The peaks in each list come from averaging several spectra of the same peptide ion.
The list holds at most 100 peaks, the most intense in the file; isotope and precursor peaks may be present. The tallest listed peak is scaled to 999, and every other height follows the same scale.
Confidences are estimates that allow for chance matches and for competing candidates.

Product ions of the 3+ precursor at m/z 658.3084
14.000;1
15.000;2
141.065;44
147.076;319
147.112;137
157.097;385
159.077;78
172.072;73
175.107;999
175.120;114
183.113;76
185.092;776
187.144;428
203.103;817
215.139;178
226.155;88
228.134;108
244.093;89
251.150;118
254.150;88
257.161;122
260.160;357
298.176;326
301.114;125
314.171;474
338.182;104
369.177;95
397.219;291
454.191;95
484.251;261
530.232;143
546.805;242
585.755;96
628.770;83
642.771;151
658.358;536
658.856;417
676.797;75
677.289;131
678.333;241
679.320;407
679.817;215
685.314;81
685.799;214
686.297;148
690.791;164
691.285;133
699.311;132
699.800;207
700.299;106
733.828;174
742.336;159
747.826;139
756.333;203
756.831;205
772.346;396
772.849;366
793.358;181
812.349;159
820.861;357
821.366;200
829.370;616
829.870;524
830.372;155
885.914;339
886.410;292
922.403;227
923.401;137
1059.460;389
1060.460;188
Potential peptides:
- TTLNGEGLQHEDGHSHIQ (confidence 0.99)
Modified residues: none | Monoisotopic mass: 1971.9035 Da | Explained intensity: 66% | Bonds covered: 12 of 17 | Organism: Escherichia coli | Stretches of unproven order: G5-E6, G7-Q9, G13-H14
Fragment assignments:
  175.11 a2
  203.10 b2
  185.09 b2-18
  829.37 y15^2
  829.87 y15^2+i
  187.14 internal TL-28
  679.32 y12^2
  772.35 y14^2
  1059.46 y9
  772.85 y14^2+i
  260.16 y2
  820.86 y15-17^2
  885.91 y16^2
  298.18 b3-18
  147.08 y1
  886.41 y16^2+i
  397.22 y3
  484.25 y4
  678.33 y6
  922.40 y8
  679.82 y12^2+i
  821.37 y15-17^2+i
  1060.46 y9+i
  793.36 y7
  215.14 internal TL
  830.37 y15^2+2i
  530.23 y9^2
  923.40 y8+i
  301.11 internal NGE
  251.15 internal HI
  228.13 internal LN
  338.18 internal SHI
  585.76 y10-17^2
  244.09 internal GEG
  172.07 internal NG

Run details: The sample is from Escherichia coli. Fragmentation technique: HCD.